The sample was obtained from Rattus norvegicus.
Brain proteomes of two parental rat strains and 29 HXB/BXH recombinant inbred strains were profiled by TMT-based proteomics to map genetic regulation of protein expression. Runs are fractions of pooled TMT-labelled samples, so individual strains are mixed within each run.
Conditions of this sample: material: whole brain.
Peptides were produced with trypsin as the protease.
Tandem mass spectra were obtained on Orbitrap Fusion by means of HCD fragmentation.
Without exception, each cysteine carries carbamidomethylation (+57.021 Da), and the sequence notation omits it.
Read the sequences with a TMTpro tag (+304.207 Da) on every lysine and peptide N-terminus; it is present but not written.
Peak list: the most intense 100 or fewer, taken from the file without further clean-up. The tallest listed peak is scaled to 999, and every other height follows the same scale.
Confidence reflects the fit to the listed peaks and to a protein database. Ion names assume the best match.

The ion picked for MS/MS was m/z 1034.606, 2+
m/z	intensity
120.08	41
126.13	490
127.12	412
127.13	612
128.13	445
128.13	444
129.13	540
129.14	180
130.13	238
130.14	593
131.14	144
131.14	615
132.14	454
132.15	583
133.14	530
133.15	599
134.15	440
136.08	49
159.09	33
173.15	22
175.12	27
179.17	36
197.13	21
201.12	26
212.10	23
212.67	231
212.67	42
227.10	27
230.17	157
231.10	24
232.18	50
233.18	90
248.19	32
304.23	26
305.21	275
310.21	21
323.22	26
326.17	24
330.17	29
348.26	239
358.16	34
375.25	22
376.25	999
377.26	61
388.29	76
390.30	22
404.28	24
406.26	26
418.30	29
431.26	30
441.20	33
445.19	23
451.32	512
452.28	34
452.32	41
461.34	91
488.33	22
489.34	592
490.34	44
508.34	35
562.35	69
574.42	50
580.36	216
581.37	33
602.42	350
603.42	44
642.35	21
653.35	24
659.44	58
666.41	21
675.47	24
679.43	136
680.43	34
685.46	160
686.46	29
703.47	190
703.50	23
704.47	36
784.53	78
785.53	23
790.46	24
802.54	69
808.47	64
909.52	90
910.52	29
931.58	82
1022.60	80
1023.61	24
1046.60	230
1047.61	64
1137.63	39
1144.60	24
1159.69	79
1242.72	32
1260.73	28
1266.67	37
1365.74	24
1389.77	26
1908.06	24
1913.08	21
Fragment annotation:
  451.32 y1 +K
  580.36 y2 +E
  679.43 y3 +V
  808.47 y4 +E
  909.52 y5 +T
  1022.60 y6 +L
  1137.63 y7 +D
  1266.67 y8 +E
  1365.74 y9 +V
  376.25 b1 +A
  489.34 b2 +I
  602.42 b3 +L
  703.47 b4 +T
  802.54 b5 +V
  931.58 b6 +E
  1046.60 b7 +D
  1159.69 b8 +L
  1260.73 b9 +T
  1389.77 b10 +E
  562.35 y2-18
  790.46 y4-18
  685.46 b4-18
  784.53 b5-18
  1242.72 b9-18
  348.26 a1
  461.34 a2
  574.42 a3
  675.47 a4
  201.12 internal-TV
  231.10 internal-TE
  330.17 internal-TVE
  358.16 internal-EDL
  445.19 internal-TVED
  305.21 intact tag
  126.13 reporter
  127.12 reporter
  127.13 reporter
  128.13 reporter
  128.13 reporter
  129.13 reporter
  129.14 reporter
  130.13 reporter
  130.14 reporter
  131.14 reporter
  131.14 reporter
  132.14 reporter
  132.15 reporter
  133.14 reporter
  133.15 reporter
  134.15 reporter
  377.26 b1 isotope
  452.32 y1 isotope
  490.34 b2 isotope
  581.37 y2 isotope
  603.42 b3 isotope
  680.43 y3 isotope
  686.46 b4-18 isotope
  704.47 b4 isotope
  785.53 b5-18 isotope
  910.52 y5 isotope
  1023.61 y6 isotope
  1047.61 b7 isotope
What it could be: {"AILTVEDLTEVEK": 0.99}
Modifications: only the fixed ones | Molecular formula: C80[13C]14H160N16[15N]4O30 | Bond coverage: 12 of 12 | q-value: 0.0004 | Source protein: Capping protein regulator and myosin 1 linker 1 (Carmil1, A0A8I6A2B1) | Species: Rattus norvegicus | Order not fixed by the main ion series: none